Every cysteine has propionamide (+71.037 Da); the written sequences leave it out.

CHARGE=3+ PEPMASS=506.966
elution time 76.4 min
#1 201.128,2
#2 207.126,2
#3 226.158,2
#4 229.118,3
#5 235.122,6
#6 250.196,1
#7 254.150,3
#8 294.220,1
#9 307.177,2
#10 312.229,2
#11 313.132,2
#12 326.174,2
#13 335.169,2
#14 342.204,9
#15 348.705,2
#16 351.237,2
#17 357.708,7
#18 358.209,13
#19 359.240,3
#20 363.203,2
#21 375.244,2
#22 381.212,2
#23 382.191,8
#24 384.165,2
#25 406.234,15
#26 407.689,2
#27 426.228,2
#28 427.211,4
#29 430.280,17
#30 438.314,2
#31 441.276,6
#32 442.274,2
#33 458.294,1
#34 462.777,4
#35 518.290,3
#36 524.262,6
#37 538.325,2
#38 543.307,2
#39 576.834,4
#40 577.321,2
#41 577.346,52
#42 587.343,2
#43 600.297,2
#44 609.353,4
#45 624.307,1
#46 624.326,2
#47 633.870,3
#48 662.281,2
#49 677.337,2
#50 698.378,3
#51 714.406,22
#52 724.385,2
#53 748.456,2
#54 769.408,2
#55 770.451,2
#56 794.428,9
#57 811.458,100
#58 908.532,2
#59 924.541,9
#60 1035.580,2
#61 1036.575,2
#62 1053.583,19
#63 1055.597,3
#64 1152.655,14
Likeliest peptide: GPVIVEIPHFAALR
Estimated confidence: 99%
Next best: none in contention
Molecular formula: C72H115N19O17; Theoretical neutral mass: 1517.8718 Da; Cleavages seen: 9 of 13; Precursor neutral mass: 1517.876 Da; Termini: one end was not made by the enzyme; Order taken from the database: G1-V3, A12-R14
Fragment ions:
  207.126 y4-NH3^2
  226.158 a3
  229.118 int. VE
  254.150 b3
  312.229 int. VIV
  342.204 int. IVE
  357.708 y6^2
  359.240 y3
  406.234 y7^2
  427.211 int. HFAA
  430.280 y4
  462.777 y8^2
  518.290 y9-H2O^2
  524.262 int. PHFAA
  538.325 int. PVIVE
  576.834 y10^2
  577.346 y5
  714.406 y6
  794.428 y7-NH3
  811.458 y7
  924.541 y8
  1035.580 y9-H2O
  1036.575 y9-H2O M+1
  1053.583 y9
  1152.655 y10

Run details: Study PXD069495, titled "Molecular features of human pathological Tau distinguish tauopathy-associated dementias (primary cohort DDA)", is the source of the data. Material from Homo sapiens was analysed. Sample conditions: material: cerebral cortex; clinical group: Alzheimer disease; extract: sarkosyl-insoluble fraction. Proteins were digested with trypsin. The mass spectrometer used for acquisition was timsTOF Pro.